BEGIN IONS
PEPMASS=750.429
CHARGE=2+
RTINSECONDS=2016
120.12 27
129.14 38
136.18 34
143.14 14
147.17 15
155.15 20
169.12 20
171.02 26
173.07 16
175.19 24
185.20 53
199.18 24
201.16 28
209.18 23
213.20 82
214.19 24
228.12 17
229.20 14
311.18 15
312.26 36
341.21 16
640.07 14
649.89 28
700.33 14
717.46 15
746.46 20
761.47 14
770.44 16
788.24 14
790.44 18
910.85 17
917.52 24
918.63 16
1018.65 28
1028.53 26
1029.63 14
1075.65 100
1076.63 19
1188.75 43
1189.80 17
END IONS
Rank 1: VLVIGGSQGSSILNR - 0.90
Mods: none
Formula: C64H114N20O21
Monoisotopic mass: 1498.8467 Da
Cleavages seen: 6 of 14
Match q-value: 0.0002
Protein: UDP-N-acetylglucosamine--N-acetylmuramyl-(pentapeptide) pyrophosphoryl-undecaprenol N-acetylglucosamine transferase (murG, P57311)
Position in protein: 183-197
Observed mass: 1498.843 Da
Order taken from the database: V1-L2, G6-Q8, G9-N14
Peak assignments:
y1+: 175.19
y7+: 746.46
y10+: 1018.65
y11+: 1075.65
y12+: 1188.75
b2+: 213.20
b3+: 312.26
a2+: 185.20
y11+ iso1: 1076.63
y12+ iso1: 1189.80

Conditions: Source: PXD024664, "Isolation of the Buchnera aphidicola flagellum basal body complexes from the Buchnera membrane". Sample from Buchnera aphidicola str. APS (Acyrthosiphon pisum). Recorded for this sample: strain: APS (symbiont of Acyrthosiphon pisum); material: Buchnera cells isolated from pea aphids; host: Acyrthosiphon pisum line LSR1, 4th instar. Enzyme: trypsin. These spectra were measured on Orbitrap Fusion. Fragment tolerance: 0.5 m/z.